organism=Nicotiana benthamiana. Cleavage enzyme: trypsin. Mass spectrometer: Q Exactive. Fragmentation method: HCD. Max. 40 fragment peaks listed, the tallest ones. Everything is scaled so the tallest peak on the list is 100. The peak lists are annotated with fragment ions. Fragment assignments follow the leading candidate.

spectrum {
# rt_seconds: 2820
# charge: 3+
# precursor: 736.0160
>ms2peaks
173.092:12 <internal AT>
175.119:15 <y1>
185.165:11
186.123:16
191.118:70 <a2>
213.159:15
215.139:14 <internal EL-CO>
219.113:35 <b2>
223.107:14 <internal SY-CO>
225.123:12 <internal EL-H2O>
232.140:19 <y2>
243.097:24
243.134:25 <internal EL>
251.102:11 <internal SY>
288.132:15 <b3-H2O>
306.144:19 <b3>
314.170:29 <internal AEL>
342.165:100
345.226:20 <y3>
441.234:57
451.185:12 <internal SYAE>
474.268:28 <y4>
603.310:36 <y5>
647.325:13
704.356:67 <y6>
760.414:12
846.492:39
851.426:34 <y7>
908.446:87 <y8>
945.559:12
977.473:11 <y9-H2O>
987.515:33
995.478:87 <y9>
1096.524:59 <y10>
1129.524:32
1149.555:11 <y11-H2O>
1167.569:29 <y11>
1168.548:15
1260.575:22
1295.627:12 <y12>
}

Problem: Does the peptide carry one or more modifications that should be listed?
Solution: No.

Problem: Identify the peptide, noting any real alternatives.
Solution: AFSYAELEQATSGFTEELGR
Conf.: confident

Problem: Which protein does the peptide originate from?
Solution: Receptor-like serine/threonine-protein kinase (LOC104217227, A0A1U7VTK0, Nicotiana sylvestris), residues 481 to 500; the same sequence is also encoded elsewhere (other genes: 2).

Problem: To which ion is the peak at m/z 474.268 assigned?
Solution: For m/z 474.268, the assignment is y4: the last 4 residues (ELGR), charge 1+.

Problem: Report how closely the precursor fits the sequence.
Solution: Theoretical m/z 736.0148; mass error +1.6 ppm.